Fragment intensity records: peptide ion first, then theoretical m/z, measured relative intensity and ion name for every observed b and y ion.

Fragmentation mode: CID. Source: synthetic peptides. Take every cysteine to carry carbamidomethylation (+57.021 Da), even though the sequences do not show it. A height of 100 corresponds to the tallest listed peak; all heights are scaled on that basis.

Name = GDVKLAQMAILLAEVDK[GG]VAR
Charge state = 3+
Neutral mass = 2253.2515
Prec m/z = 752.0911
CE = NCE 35
m/z,I(rel) [%],label
246.16,14,y2
257.16,1,b5++
272.12,4,b3
292.67,1,b6++
294.18,3,y4++
345.22,27,y3
351.70,3,y5++
356.70,4,b7++
400.22,7,b4
401.23,8,y6++
422.22,9,b8++
457.74,44,b9++
465.75,8,y7++
501.27,14,y8++
513.30,13,b5
514.28,59,b10++
557.81,26,y9++
570.83,57,b11++
584.34,23,b6
587.36,43,y4
614.36,22,y10++
627.37,39,b12++
662.89,60,b13++
670.90,30,y11++
702.39,100,y5
706.42,20,y12++
712.40,34,b7
727.41,25,b14++
771.94,11,y13++
776.94,12,b15++
801.46,72,y6
834.46,21,b16++
835.97,12,y14++
843.44,25,b8
871.49,23,y15++
914.48,42,b9
928.03,31,y16++
930.50,92,y7
955.52,27,b17++
992.07,12,y17++
1001.54,89,y8
1005.06,35,b18++
1027.56,63,b10
1040.58,53,b19++
1041.61,21,y18++
1099.12,7,y19++
1114.62,29,y9
1140.64,30,b11
1227.71,19,y10
1253.73,21,b12
1324.77,9,b13
1340.79,5,y11
1453.81,2,b14
1552.88,4,b15
1667.90,1,b16
END

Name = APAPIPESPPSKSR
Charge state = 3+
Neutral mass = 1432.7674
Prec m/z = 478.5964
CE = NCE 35
m/z,I(rel) [%],label
169.10,9,b2
240.13,10,b3
336.20,6,y6++
379.71,17,y7++
450.27,4,b5
492.76,32,y9++
549.30,4,y10++
574.33,4,y5
597.83,100,y11++
633.35,60,y12++
671.38,2,y6
676.37,6,b7
681.87,7,y13++
758.42,1,y7
763.40,2,b8
984.51,3,y9
END

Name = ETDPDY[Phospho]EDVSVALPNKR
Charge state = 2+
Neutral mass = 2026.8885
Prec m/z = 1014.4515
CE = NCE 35
m/z,I(rel) [%],label
514.31,23,y4
627.39,10,y5
698.43,15,y6
735.85,11,y12++
793.37,6,y13++
797.50,3,y7
801.23,1,b6
841.89,100,y14++
884.53,14,y8
899.41,7,y15++
930.28,2,b7
949.93,8,y16++
983.60,18,y9
1045.30,2,b8
1098.63,3,y10
1144.37,2,b9
1227.67,2,y11
1231.40,2,b10
1401.51,2,b12
1470.70,1,y12
1514.59,3,b13
END